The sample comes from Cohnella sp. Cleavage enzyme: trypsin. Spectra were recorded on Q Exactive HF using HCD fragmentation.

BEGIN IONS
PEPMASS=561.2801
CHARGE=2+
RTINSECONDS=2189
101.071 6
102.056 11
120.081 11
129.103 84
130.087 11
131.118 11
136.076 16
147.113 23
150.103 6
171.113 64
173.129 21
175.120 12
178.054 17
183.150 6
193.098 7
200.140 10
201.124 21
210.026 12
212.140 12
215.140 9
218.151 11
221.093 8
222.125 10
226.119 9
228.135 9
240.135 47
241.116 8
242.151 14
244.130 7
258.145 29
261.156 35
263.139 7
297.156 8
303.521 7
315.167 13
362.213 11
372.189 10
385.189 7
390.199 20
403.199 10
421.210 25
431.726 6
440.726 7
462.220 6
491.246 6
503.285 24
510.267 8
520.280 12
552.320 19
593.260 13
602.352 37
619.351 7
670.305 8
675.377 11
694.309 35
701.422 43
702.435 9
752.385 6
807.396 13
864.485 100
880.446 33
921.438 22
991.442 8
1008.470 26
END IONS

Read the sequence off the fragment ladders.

The precursor at m/z 561.2801, charge 2+, has a neutral mass of 1120.546 Da.

Stepping through the y ions from the C-terminus, beginning from water plus a proton (19.018):
y1 147.113: +128.095 = K
y2 218.151: +71.038 = A
y4 462.220: +244.069 = possibly D + E, or M(+15.99) + P (order not shown)
y5 593.260: +131.040 = M
y6 694.309: +101.049 = T
y7 807.396: +113.087 = L/I
y8 921.438: +114.042 = N
y9 1008.470: +87.032 = S
Intact peptide (MH+) less the final y ion: 113.08 = L/I

b series from the N-terminal end, starting value H+ (1.007):
b2 201.124: +200.117 = possibly L/I + S, or T + V (order not shown)
b3 315.167: +114.043 = N

So far the sequence reads LSNLTM[gap 244.069]AK, with masses in place of the unread parts. Mass does not tell L from I, so L stands for either.

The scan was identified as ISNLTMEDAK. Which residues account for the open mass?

- ED: calculated 244.070, observed 244.069
Calculated mass 1120.543 Da; observed 1120.546 Da.

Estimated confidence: 99%
Annotated peaks:
- y1-H2O, 129.10
- y6, 694.31
- y9, 1008.47
- y1, 147.11
- y8, 921.44
- b2, 201.12
- a2, 173.13
- b3, 315.17
- y5, 593.26
- y7, 807.40
- y1-NH3, 130.09
- immonium E, 102.06
- y2, 218.15
- y2-H2O, 200.14
- b3-H2O, 297.16
- y9-NH3, 991.44
- y4, 462.22